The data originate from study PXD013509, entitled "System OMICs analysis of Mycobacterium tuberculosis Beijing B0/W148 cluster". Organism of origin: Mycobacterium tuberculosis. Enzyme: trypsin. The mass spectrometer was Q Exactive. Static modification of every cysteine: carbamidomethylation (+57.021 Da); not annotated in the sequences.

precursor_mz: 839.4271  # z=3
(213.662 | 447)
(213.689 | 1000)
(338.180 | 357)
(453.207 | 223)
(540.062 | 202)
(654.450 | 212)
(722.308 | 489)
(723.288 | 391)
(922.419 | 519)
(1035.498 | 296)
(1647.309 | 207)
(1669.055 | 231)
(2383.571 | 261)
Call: GKPSAEQLDLSNQLLSLPGDDYR
Probability: 60%
Lower-ranked matches: other (prob. 40%)
Measured neutral mass: 2515.259 Da
Peaks accounted for:
338.18	y2
453.21	y3
722.31	y6
922.42	y8
1035.50	y9